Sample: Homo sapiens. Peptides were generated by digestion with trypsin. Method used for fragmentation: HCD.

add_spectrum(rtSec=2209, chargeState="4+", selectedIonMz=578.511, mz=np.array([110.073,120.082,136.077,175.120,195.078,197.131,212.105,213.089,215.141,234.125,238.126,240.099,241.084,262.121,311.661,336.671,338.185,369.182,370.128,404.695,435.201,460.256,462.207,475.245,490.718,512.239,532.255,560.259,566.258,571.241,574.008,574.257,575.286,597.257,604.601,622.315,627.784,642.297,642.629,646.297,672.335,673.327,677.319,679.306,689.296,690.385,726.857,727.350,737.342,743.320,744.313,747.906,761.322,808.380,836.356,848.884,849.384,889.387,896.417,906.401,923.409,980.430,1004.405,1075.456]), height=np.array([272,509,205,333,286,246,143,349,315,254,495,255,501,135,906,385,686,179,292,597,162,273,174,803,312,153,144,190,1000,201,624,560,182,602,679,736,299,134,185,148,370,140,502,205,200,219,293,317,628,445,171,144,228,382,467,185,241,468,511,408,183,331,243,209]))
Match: QEEIDYRPDGGAGDADFHYR
Confidence: firm
Explained intensity: 67%
From protein: Chloride channel CLIC-like protein 1 (CLCC1, Q96S66)
Taxon: Homo sapiens
Measured neutral mass: 2310.015 Da
Residues whose order the peaks leave open: Q1-E3, Y6-R7, P8-A12
Fragment assignments:
175.12 → y1
338.19 → y2
475.25 → y3
238.13 → y3²⁺
622.32 → y4
311.66 → y4²⁺
737.34 → y5
808.38 → y6
404.70 → y6²⁺
923.41 → y7
462.21 → y7²⁺
980.43 → y8
490.72 → y8²⁺
689.30 → y13²⁺
848.88 → y15²⁺
566.26 → y15³⁺
906.40 → y16²⁺
604.60 → y16³⁺
642.30 → y17³⁺
240.10 → b2-H2O
241.08 → b2-NH3
370.13 → b3-NH3
597.26 → b5-H2O
743.32 → b14-H2O²⁺
836.36 → b16-H2O²⁺
574.01 → prec-H2O⁴⁺
574.26 → prec-NH3⁴⁺
213.09 → int. PD
435.20 → int. DYR
532.26 → int. DYRP
110.07 → immonium H
120.08 → immonium F
136.08 → immonium Y
642.63 → y17³⁺ iso1
849.38 → y15²⁺ iso1